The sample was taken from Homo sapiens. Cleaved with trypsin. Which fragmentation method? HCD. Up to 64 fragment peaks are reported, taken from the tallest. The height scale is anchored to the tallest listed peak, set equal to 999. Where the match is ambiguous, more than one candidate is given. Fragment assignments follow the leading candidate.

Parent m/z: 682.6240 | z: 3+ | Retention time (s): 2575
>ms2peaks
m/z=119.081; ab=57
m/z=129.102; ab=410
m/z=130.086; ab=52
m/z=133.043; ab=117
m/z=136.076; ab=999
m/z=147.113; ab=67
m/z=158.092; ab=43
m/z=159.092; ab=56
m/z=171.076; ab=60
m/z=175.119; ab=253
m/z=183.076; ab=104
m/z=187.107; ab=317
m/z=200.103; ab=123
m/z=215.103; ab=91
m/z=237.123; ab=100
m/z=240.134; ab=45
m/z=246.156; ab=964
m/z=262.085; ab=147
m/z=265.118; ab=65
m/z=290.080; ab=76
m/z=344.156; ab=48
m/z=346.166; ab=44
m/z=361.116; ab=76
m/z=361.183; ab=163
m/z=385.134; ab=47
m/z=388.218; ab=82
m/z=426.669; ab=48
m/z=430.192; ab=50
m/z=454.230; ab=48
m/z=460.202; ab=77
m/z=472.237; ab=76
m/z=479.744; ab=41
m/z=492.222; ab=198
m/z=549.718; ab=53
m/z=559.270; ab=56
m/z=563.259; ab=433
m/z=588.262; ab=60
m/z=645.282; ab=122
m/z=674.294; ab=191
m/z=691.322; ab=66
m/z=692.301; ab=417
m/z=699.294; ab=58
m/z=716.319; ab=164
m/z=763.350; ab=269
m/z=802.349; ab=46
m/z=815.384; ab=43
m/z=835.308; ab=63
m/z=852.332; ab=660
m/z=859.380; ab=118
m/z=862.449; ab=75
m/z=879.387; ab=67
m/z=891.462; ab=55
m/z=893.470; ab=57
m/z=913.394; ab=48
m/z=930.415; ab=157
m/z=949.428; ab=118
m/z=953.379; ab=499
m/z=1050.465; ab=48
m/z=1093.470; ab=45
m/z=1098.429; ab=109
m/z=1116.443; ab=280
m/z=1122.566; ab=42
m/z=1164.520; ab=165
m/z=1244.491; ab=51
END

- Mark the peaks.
  133.043 [C(cam) immonium] | 136.076 [Y immonium] | 158.092 [y1-NH3] | 175.119 [y1] | 187.107 [a2] | 215.103 [b2] | 237.123 [internal-YT-CO] | 246.156 [y2] | 262.085 [internal-TC[+57.0215]] | 265.118 [internal-YT] | 290.080 [internal-C[+57.0215]E] | 344.156 [y3-NH3] | 361.116 [internal-C[+57.0215]EA] | 361.183 [y3] | 426.669 [y7^2] | 430.192 [b8^2] | 454.230 [b4-H2O] | 460.202 [internal-KESD] | 472.237 [b4] | 492.222 [y4] | 549.718 [y9-H2O^2] | 559.270 [b5] | 563.259 [y5] | 674.294 [b6] | 692.301 [y6] | 802.349 [b7] | 835.308 [y7-NH3] | 852.332 [y7] | 859.380 [b8] | 913.394 [b9-NH3] | 930.415 [b9] | 953.379 [y8] | 1093.470 [b10] | 1098.429 [y9-H2O] | 1116.443 [y9] | 1244.491 [y11]

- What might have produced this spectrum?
  DVKESDQGAYTC[+57.0215]EAMN[+0.9840]AR
ID confidence: 0.99

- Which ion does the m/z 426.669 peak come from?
  m/z 426.669 is labelled y7^2, which refers to the last 7 residues (CEAMNAR), charge 2+.

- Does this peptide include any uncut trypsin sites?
  No cut occurred after K3, so the count is 1.

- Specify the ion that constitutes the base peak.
  m/z 136.076 is due to Y immonium, that is, the immonium ion of tyrosine.